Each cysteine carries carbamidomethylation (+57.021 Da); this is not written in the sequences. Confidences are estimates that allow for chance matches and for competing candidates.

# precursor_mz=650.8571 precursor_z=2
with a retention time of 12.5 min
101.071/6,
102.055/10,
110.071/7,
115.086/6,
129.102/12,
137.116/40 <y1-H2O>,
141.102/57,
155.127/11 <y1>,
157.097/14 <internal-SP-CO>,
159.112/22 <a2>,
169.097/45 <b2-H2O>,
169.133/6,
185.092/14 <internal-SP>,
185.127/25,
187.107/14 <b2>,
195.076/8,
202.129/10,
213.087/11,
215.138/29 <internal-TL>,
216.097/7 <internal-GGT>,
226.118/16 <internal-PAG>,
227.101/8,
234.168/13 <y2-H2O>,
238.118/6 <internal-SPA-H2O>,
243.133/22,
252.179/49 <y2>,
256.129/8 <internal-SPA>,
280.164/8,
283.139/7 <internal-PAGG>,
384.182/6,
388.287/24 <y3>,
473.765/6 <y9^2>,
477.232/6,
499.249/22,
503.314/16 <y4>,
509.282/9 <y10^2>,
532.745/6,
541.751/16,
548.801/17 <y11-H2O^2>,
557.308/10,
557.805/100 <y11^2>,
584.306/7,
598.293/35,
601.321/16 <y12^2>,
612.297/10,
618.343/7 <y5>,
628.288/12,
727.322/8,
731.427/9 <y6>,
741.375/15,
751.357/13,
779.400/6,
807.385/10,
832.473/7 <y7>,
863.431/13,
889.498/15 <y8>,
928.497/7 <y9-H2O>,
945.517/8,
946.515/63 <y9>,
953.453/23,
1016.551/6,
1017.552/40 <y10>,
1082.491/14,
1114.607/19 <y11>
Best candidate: VSPAGGTLDDK[Label:13C(6)15N(2)]PK[Label:13C(6)15N(2)]
Certainty: 99%
Elemental formula: C43[13C]12H93N11[15N]4O20
Cleavages seen: 12 of 12
Source protein: HMG box transcription factor BBX (BBX, Q8WY36)
Protein positions: 843-855
Organism: Homo sapiens

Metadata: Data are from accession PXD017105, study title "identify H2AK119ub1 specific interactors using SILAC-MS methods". The biological material was derived from Homo sapiens. The sample: strain: HEK293T; material: nuclear extract pull-down; extract: mononucleosome pull-down, in-gel digest; bait: H2AK119ub1 mononucleosome and unmodified H2A mononucleosome mixed. Proteins were proteolysed with trypsin. Measured on Q Exactive (HCD).